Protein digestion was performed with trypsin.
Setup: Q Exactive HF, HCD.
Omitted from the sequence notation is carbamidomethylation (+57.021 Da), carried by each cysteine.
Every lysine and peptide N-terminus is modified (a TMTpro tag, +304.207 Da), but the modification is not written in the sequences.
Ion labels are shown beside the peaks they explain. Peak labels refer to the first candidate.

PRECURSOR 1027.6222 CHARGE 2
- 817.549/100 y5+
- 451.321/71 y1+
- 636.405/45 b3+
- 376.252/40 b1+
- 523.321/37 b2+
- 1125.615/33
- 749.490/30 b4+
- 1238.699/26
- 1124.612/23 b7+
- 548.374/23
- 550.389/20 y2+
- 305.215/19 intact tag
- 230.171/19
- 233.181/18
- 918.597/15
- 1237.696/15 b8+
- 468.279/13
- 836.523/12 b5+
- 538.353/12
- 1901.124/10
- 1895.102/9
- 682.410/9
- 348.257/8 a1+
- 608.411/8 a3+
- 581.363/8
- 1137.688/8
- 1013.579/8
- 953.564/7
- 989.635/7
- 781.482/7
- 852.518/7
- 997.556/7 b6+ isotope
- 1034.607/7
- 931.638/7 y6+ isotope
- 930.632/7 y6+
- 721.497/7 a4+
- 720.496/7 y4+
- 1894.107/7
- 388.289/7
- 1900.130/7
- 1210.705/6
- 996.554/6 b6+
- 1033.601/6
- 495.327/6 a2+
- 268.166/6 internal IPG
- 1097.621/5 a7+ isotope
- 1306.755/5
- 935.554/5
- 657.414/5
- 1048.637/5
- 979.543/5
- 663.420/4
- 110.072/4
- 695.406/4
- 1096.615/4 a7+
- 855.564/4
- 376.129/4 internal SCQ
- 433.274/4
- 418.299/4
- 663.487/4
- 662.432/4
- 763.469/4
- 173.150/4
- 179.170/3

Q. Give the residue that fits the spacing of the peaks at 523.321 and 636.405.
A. The residue mass of leucine or isoleucine (L/I) is 113.084, which matches the gap of 113.084.

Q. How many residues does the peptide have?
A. 13 residues in total.

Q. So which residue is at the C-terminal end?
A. Residue: lysine (K).

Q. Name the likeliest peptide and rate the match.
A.
* AFLLSCQIPGLVK, probability 0.99

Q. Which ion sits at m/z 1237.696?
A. Ion: b8+. m/z: 1237.696. Corresponds to the first 8 residues (AFLLSCQI), charge 1+.

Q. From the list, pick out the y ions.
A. y1, y2, y4, y5 and y6.

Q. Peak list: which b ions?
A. b1, b2, b3, b4, b5, b6, b7 and b8.

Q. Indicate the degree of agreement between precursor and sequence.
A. Computed m/z 1027.6200, giving +2.1 ppm error.